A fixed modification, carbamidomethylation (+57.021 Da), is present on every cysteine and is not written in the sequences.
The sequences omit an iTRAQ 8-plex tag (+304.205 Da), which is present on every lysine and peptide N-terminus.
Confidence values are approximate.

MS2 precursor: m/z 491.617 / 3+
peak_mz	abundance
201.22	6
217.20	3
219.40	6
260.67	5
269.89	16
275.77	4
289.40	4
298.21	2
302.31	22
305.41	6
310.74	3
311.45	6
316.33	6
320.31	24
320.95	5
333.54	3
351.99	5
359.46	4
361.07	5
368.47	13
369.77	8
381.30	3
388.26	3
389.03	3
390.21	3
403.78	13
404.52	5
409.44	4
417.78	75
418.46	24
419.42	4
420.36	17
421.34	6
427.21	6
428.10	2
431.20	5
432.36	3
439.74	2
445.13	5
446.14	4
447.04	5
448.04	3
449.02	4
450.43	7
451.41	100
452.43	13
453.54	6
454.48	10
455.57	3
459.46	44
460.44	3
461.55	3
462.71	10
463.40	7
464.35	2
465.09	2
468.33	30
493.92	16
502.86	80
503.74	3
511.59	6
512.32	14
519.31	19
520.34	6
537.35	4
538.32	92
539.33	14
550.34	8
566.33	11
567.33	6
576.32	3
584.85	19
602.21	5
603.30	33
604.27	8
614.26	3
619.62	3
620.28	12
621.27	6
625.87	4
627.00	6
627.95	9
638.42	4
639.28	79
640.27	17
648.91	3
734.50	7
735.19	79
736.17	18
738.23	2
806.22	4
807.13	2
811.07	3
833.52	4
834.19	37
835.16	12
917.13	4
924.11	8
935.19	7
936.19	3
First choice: DVTDVTSK
Confidence: confident, 99%
Runners-up: nothing close
Formula: C49[13C]14H109N15[15N]2O22
Monoisotopic mass: 1471.8343 Da
Intensity explained: 63%
Bond coverage: 7 of 7
From protein: DNA helicase B (Helb, D4AAN8)
Residues: 820-827
Precursor neutral mass: 1471.829 Da
Order taken from the database: none
Marked peaks:
451.41	y1+
538.32	y2+
269.89	y2++
639.28	y3+
320.31	y3++
369.77	y4++
420.36	b1+
519.31	b2+
620.28	b3+
735.19	b4+
368.47	b4++
834.19	b5+
417.78	b5++
468.33	b6++
459.46	b6-H2O++
502.86	b7-H2O++
421.34	b1+ isotope
452.43	y1+ isotope
539.33	y2+ isotope
640.27	y3+ isotope
736.17	b4+ isotope
835.16	b5+ isotope

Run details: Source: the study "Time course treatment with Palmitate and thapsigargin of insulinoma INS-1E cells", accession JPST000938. Species sampled: Rattus rattus. Sample conditions: material: INS-1E insulinoma cells; strain: INS-1E. Protease used: trypsin. Acquired on LTQ Orbitrap Velos with CID. MS2 resolution: low (0.5 m/z tolerance).